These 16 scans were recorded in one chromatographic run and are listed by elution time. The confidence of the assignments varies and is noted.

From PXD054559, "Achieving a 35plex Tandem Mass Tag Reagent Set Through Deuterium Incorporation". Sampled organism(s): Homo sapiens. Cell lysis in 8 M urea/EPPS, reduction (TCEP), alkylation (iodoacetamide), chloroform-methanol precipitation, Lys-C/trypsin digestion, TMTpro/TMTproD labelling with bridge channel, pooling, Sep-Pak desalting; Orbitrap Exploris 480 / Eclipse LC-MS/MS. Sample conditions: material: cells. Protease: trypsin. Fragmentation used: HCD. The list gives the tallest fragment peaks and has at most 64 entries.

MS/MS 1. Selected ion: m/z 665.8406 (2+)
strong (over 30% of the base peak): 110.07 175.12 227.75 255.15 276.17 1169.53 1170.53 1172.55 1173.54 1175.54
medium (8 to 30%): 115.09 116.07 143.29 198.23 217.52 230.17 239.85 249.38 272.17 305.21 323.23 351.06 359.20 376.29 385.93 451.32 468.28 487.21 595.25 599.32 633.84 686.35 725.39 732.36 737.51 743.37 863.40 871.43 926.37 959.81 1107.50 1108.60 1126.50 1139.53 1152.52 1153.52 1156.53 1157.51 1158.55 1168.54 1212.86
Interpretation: [TMTpro]-YMSGQTSPR
Estimated confidence: 99%
PTMs: a TMTpro tag on the N-terminus | Theoretical neutral mass: 1329.6672 Da | Mass error: -0.4 ppm | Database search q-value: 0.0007 | Taxon: Homo sapiens
Matched peaks: 175.12 = y1 | 255.15 = y2-NH3 | 272.17 = y2 | 305.21 = whole tag | 359.20 = y3 | 468.28 = b1 | 599.32 = b2 | 686.35 = b3 | 732.36 = y7 | 743.37 = b4 | 863.40 = y8 | 871.43 = b5 | 1139.53 = b8-NH3

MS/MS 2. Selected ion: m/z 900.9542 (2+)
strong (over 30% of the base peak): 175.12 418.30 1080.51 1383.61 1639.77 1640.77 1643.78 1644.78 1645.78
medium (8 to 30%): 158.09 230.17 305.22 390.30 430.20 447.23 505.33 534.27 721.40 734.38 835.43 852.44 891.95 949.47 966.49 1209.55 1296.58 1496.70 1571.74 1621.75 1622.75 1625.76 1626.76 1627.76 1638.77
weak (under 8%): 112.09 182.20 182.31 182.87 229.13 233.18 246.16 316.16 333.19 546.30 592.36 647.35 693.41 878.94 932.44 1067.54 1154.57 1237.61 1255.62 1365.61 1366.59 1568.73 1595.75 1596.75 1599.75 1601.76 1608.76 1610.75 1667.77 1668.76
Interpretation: [TMTpro]-LSSEMNTSTVNSAR
Estimated confidence: 99%
PTMs: a TMTpro tag on the N-terminus | Theoretical neutral mass: 1799.9008 Da | Mass error: -3.9 ppm | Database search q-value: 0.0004 | Taxon: Homo sapiens
Matched peaks: 112.09 = imm R-NH3 | 158.09 = y1-NH3 | 175.12 = y1 | 229.13 = y2-NH3 | 246.16 = y2 | 305.22 = whole tag | 316.16 = y3-NH3 | 333.19 = y3 | 390.30 = a1 | 418.30 = b1 | 430.20 = y4-NH3 | 447.23 = y4 | 505.33 = b2 | 546.30 = y5 | 592.36 = b3 | 647.35 = y6 | 693.41 = a4 | 721.40 = b4 | 734.38 = y7 | 835.43 = y8 | 852.44 = b5 | 891.95 = p-H2O^2+ | 932.44 = y9-NH3 | 949.47 = y9 | 966.49 = b6 | 1067.54 = b7 | 1080.51 = y10 | 1154.57 = b8 | 1209.55 = y11 | 1237.61 = b9-H2O | 1255.62 = b9 | 1296.58 = y12 | 1365.61 = y13-H2O | 1366.59 = y13-NH3 | 1383.61 = y13

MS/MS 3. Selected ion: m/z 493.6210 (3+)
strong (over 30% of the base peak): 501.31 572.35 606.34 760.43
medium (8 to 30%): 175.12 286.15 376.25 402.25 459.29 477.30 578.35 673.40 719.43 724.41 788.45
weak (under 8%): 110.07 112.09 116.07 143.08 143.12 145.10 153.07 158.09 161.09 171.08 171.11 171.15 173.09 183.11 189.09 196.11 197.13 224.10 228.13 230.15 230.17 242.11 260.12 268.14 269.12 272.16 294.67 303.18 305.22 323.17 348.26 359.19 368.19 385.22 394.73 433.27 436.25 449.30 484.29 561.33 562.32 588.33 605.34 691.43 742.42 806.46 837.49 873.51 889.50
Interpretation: [TMTpro]-ATEISTAVVQR
Estimated confidence: 99%
PTMs: a TMTpro tag on the N-terminus | Theoretical neutral mass: 1477.8425 Da | Mass error: -0.9 ppm | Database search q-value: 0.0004 | Taxon: Homo sapiens
Matched peaks: 112.09 = imm R-NH3 | 143.12 = internal AV-CO | 145.10 = internal TA-CO | 158.09 = y1-NH3 | 161.09 = internal ST-CO | 171.08 = internal ST-H2O | 171.11 = internal AV | 173.09 = internal TA | 175.12 = y1 | 189.09 = internal ST | 228.13 = internal VQ | 242.11 = internal STA-H2O | 260.12 = internal STA | 272.16 = internal TAV | 286.15 = y2-NH3 | 303.18 = y2 | 305.22 = whole tag | 348.26 = a1 | 359.19 = internal STAV | 376.25 = b1 | 385.22 = y3-NH3 | 402.25 = y3 | 449.30 = a2 | 459.29 = b2-H2O | 477.30 = b2 | 484.29 = y4-NH3 | 501.31 = y4 | 572.35 = y5 | 578.35 = a3 | 588.33 = b3-H2O | 606.34 = b3 | 673.40 = y6 | 691.43 = a4 | 719.43 = b4 | 742.42 = y7-H2O | 760.43 = y7 | 788.45 = b5-H2O | 806.46 = b5 | 873.51 = y8 | 889.50 = b6-H2O

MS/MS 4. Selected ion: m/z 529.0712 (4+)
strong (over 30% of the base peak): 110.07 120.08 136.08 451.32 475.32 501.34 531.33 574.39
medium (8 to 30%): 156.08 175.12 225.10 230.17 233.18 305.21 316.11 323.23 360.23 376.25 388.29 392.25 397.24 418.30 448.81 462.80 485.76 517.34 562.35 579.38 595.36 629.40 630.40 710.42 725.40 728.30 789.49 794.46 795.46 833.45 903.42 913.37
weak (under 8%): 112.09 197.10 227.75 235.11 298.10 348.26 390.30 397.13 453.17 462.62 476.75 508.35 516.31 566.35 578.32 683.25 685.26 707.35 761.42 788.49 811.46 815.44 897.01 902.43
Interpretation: none found

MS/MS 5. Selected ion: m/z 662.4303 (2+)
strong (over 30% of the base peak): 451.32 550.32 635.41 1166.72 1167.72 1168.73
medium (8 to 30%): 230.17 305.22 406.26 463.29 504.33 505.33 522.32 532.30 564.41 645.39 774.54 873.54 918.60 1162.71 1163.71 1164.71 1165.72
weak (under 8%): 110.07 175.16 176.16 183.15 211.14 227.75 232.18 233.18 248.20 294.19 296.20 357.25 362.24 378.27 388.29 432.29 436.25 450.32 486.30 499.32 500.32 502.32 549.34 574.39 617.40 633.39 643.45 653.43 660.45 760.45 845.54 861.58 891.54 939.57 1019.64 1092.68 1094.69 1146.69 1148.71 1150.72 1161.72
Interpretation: [TMTpro]-TGSIPLK[TMTpro]
Estimated confidence: 70%
Matched peaks: 183.15 = internal IP-CO | 211.14 = internal IP | 305.22 = whole tag | 378.27 = a1 | 406.26 = b1 | 451.32 = y1 | 463.29 = b2 | 522.32 = a3 | 532.30 = b3-H2O | 550.32 = b3 | 564.41 = y2 | 643.45 = y3-H2O | 645.39 = b4-H2O | 653.43 = p-H2O^2+ | 760.45 = b5 | 774.54 = y4 | 845.54 = a6 | 861.58 = y5 | 873.54 = b6 | 918.60 = y6

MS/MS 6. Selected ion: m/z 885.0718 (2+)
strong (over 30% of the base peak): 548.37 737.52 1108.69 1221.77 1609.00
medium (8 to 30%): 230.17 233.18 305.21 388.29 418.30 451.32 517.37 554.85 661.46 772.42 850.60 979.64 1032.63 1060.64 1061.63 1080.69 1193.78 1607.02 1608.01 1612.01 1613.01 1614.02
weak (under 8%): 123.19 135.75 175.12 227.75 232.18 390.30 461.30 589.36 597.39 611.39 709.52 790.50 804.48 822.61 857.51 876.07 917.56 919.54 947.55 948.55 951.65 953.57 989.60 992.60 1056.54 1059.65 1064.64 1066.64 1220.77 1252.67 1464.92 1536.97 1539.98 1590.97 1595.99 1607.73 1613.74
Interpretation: [TMTpro]-K[TMTpro]LEEIPK[TMTpro]
Estimated confidence: 99%
PTMs: a TMTpro tag on the N-terminus, a TMTpro tag on K1 and a TMTpro tag on K7 | Theoretical neutral mass: 1768.1280 Da | Mass error: +0.6 ppm | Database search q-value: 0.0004 | Taxon: Homo sapiens
Matched peaks: 305.21 = whole tag | 451.32 = y1 | 548.37 = y2 | 554.85 = b4^2+ | 611.39 = b5^2+ | 661.46 = y3 | 709.52 = a1 | 737.52 = b1 | 790.50 = y4 | 822.61 = a2 | 850.60 = b2 | 876.07 = p-H2O^2+ | 919.54 = y5 | 951.65 = a3 | 979.64 = b3 | 1032.63 = y6 | 1080.69 = a4 | 1108.69 = b4 | 1193.78 = a5 | 1221.77 = b5

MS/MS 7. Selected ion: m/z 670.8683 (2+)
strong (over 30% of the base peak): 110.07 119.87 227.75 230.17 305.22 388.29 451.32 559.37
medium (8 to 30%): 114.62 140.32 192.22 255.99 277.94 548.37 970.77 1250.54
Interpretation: unknown

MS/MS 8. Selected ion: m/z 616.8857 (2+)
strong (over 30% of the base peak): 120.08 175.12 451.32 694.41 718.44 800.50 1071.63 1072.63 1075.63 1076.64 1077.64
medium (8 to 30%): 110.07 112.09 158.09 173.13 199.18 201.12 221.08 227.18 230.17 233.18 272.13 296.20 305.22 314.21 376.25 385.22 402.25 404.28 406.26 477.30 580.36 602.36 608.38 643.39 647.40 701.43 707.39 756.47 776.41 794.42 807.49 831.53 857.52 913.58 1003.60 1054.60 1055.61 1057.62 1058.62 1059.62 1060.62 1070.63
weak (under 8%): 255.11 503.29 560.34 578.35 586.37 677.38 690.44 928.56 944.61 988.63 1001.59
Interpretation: [TMTpro]-ALTQLQVR
Estimated confidence: 55%
Matched peaks: 112.09 = imm R-NH3 | 158.09 = y1-NH3 | 175.12 = y1 | 305.22 = whole tag | 376.25 = b1 | 385.22 = y3-NH3 | 402.25 = y3 | 643.39 = y5 | 690.44 = a4 | 718.44 = b4 | 831.53 = b5 | 857.52 = y7

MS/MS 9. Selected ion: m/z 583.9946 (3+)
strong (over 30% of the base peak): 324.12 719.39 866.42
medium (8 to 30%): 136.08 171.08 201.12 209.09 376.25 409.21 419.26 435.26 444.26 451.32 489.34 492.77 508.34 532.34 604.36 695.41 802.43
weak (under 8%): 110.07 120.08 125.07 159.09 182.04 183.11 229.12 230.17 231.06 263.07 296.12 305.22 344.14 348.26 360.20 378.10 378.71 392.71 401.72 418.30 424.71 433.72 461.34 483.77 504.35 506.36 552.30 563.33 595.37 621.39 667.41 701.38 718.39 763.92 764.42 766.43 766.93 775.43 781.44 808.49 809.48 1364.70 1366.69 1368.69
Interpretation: [TMTpro]-NIYLMDTSGK[TMTpro]
Estimated confidence: 90%
PTMs: a TMTpro tag on the N-terminus and a TMTpro tag on K10 | Theoretical neutral mass: 1748.9628 Da | Mass error: -0.5 ppm | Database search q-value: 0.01 | Taxon: Homo sapiens
Matched peaks: 136.08 = imm Y | 305.22 = whole tag | 419.26 = b1 | 451.32 = y1 | 504.35 = a2 | 508.34 = y2 | 532.34 = b2 | 595.37 = y3 | 667.41 = a3 | 695.41 = b3 | 808.49 = b4

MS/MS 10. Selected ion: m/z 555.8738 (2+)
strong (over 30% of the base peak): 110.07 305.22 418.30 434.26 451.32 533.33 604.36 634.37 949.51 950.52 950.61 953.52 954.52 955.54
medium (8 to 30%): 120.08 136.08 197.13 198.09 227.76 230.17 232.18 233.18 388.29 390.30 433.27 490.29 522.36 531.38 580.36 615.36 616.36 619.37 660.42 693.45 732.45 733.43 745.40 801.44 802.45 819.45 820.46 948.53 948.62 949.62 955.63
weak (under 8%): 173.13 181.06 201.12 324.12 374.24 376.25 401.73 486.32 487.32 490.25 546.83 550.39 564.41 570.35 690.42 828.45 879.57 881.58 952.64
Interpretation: unassigned

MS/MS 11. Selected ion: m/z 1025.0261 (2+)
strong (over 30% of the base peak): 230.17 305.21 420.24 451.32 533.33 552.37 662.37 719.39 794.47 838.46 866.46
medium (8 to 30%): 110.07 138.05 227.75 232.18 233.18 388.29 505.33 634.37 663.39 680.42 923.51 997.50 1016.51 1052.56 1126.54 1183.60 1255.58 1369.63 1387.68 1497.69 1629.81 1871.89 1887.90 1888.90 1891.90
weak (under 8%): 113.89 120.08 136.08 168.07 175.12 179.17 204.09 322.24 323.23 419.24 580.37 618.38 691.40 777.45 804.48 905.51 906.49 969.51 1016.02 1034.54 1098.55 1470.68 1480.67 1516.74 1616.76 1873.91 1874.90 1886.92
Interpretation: [TMTpro]-DIEGFMEENQTK[TMTpro]
Estimated confidence: 99%
PTMs: a TMTpro tag on the N-terminus and a TMTpro tag on K12 | Theoretical neutral mass: 2048.0382 Da | Mass error: -0.2 ppm | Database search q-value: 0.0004 | Taxon: Homo sapiens
Matched peaks: 120.08 = imm F | 305.21 = whole tag | 420.24 = b1 | 451.32 = y1 | 505.33 = a2 | 533.33 = b2 | 552.37 = y2 | 634.37 = a3 | 662.37 = b3 | 663.39 = y3-NH3 | 680.42 = y3 | 719.39 = b4 | 777.45 = y4-NH3 | 794.47 = y4 | 838.46 = a5 | 866.46 = b5 | 905.51 = y5-H2O | 906.49 = y5-NH3 | 923.51 = y5 | 969.51 = a6 | 997.50 = b6 | 1016.02 = p-H2O^2+ | 1016.51 = p-NH3^2+ | 1034.54 = y6-H2O | 1052.56 = y6 | 1098.55 = a7 | 1126.54 = b7 | 1183.60 = y7 | 1255.58 = b8 | 1369.63 = b9 | 1387.68 = y9 | 1480.67 = b10-NH3 | 1497.69 = b10 | 1516.74 = y10 | 1629.81 = y11

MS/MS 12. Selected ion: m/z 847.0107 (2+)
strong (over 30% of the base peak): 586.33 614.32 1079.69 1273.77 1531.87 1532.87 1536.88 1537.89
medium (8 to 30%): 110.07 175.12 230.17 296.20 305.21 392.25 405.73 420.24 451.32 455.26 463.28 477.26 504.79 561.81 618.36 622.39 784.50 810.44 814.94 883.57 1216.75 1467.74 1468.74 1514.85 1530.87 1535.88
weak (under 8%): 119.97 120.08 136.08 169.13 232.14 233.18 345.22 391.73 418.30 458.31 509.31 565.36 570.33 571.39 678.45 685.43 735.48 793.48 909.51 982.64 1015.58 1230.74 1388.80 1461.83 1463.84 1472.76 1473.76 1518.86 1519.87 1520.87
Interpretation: [TMTpro]-DGHPVVVNILIGR
Estimated confidence: 99%
PTMs: a TMTpro tag on the N-terminus | Theoretical neutral mass: 1692.0007 Da | Mass error: +3.6 ppm | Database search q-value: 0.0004 | Taxon: Homo sapiens
Matched peaks: 110.07 = imm H | 175.12 = y1 | 232.14 = y2 | 296.20 = internal PVV | 305.21 = whole tag | 345.22 = y3 | 392.25 = a1 | 420.24 = b1 | 455.26 = b6^2+ | 458.31 = y4 | 477.26 = b2 | 504.79 = b7^2+ | 509.31 = internal PVVVN | 561.81 = b8^2+ | 571.39 = y5 | 586.33 = a3 | 614.32 = b3 | 618.36 = b9^2+ | 622.39 = internal PVVVNI | 685.43 = y6 | 784.50 = y7 | 810.44 = b5 | 883.57 = y8 | 909.51 = b6 | 982.64 = y9 | 1079.69 = y10 | 1216.75 = y11 | 1273.77 = y12

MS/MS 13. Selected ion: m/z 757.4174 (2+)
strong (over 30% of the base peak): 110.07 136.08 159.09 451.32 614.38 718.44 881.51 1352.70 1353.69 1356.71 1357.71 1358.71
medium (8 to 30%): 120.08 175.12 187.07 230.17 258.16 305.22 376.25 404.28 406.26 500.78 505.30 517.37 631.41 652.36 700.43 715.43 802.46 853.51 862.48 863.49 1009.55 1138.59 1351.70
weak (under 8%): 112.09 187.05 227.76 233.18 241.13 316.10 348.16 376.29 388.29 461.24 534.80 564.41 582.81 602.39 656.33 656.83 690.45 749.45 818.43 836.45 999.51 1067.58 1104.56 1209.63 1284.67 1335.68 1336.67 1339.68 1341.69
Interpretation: [TMTpro]-AEFPSYLLGGR
Estimated confidence: 99%
PTMs: a TMTpro tag on the N-terminus | Theoretical neutral mass: 1512.8261 Da | Mass error: -3.9 ppm | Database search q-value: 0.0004 | Taxon: Homo sapiens
Matched peaks: 112.09 = imm R-NH3 | 120.08 = imm F | 136.08 = imm Y | 175.12 = y1 | 305.22 = whole tag | 376.25 = b1 | 505.30 = b2 | 652.36 = b3 | 818.43 = b5-H2O | 836.45 = b5 | 862.48 = y8 | 999.51 = b6 | 1009.55 = y9 | 1138.59 = y10
Looks chimeric with: [TMTpro]-VLNSYWVGEDSTYK[TMTpro] (3+), giving 451.32 = y1 | 517.37 = b2 | 614.38 = y2 | 631.41 = b3 | 715.43 = y3 | 718.44 = b4 | 802.46 = y4 | 881.51 = b5 | 1067.58 = b6

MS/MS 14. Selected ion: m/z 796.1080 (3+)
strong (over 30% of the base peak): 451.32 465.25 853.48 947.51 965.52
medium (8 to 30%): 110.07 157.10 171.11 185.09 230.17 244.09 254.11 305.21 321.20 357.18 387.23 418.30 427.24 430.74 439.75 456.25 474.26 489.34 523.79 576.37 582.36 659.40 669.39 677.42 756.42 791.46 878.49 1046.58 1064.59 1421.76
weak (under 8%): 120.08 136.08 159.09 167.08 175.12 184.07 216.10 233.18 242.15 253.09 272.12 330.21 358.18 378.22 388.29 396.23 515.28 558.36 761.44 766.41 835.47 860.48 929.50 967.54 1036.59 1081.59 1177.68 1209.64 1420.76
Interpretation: [TMTpro]-LASTNSSVLGADLPSSMK[TMTpro]
Estimated confidence: 99%
PTMs: a TMTpro tag on the N-terminus and a TMTpro tag on K18 | Theoretical neutral mass: 2385.3071 Da | Mass error: -2.0 ppm | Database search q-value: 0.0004 | Taxon: Homo sapiens
Matched peaks: 157.10 = internal PS-CO | 167.08 = internal PS-H2O | 171.11 = internal LG | 185.09 = internal PS | 216.10 = internal TN | 242.15 = internal LGA | 244.09 = internal GAD | 254.11 = internal PSS-H2O | 272.12 = internal PSS | 305.21 = whole tag | 357.18 = internal LGAD | 418.30 = b1 | 427.24 = y5^2+ | 451.32 = y1 | 489.34 = b2 | 558.36 = b3-H2O | 576.37 = b3 | 582.36 = y2 | 659.40 = b4-H2O | 669.39 = y3 | 677.42 = b4 | 756.42 = y4 | 791.46 = b5 | 835.47 = y5-H2O | 853.48 = y5 | 860.48 = b6-H2O | 878.49 = b6 | 947.51 = b7-H2O | 965.52 = b7 | 1036.59 = a8 | 1046.58 = b8-H2O | 1064.59 = b8 | 1081.59 = y7 | 1177.68 = b9 | 1209.64 = y9 | 1420.76 = b12 | 1421.76 = b12 isotope

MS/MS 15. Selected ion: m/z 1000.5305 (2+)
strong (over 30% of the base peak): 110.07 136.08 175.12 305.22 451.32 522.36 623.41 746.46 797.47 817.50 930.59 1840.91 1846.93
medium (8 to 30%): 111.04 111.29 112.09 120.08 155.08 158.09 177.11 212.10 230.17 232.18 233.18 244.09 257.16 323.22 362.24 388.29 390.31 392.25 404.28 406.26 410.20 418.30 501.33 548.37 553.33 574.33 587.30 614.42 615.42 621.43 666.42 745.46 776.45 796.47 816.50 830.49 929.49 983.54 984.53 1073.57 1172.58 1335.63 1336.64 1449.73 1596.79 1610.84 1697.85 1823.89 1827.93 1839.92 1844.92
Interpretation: [TMTpro]-TFLYNELYVYNTR
Estimated confidence: 90%
PTMs: a TMTpro tag on the N-terminus | Theoretical neutral mass: 1999.0376 Da | Mass error: +4.4 ppm | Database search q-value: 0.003 | Taxon: Homo sapiens
Matched peaks: 112.09 = imm R-NH3 | 120.08 = imm F | 136.08 = imm Y | 158.09 = y1-NH3 | 175.12 = y1 | 305.22 = whole tag | 406.26 = b1 | 553.33 = b2 | 666.42 = b3 | 1610.84 = b10

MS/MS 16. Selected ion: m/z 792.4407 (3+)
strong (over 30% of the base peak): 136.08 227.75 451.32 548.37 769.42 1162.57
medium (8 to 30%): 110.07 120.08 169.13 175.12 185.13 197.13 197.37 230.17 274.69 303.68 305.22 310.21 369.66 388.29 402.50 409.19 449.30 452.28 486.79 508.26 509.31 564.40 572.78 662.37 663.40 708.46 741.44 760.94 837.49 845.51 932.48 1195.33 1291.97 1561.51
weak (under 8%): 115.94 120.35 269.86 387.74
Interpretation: [TMTpro]-FGPYYTEPVIAGLDPK[TMTpro]
Estimated confidence: 90%
PTMs: a TMTpro tag on the N-terminus and a TMTpro tag on K16 | Theoretical neutral mass: 2374.3070 Da | Mass error: -2.8 ppm | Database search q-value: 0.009 | Taxon: Homo sapiens
Matched peaks: 120.08 = imm F | 136.08 = imm Y | 169.13 = internal PV-CO | 185.13 = internal IA | 197.13 = internal PV | 274.69 = y2^2+ | 305.22 = whole tag | 310.21 = internal PVI | 451.32 = y1 | 452.28 = b1 | 509.31 = b2 | 548.37 = y2 | 663.40 = y3 | 769.42 = b4 | 932.48 = b5 | 1162.57 = b7